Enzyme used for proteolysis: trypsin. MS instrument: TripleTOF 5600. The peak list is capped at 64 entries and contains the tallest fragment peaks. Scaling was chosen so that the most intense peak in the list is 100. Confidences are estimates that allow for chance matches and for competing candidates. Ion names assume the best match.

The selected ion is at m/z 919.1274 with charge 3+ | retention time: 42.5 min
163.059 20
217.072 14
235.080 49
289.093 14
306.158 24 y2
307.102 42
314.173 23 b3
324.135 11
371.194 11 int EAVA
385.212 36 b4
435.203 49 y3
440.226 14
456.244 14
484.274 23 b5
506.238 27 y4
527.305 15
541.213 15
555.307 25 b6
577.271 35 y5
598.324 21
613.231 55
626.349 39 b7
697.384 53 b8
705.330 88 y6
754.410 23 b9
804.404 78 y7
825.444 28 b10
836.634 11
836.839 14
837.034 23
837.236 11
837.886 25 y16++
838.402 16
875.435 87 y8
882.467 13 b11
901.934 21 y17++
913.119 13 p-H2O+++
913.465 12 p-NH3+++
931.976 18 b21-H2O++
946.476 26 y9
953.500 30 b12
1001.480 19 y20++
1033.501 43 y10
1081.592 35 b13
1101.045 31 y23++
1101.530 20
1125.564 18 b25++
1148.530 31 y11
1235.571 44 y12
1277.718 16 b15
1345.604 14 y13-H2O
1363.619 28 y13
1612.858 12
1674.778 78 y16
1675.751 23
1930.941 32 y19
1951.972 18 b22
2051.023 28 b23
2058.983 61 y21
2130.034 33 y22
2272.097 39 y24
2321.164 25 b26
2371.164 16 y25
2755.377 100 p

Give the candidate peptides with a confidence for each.
ALEAVAAAGAGAKPVDQSDSAAVQAAEMR
Assignment confidence: 99%

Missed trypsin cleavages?
No site was missed.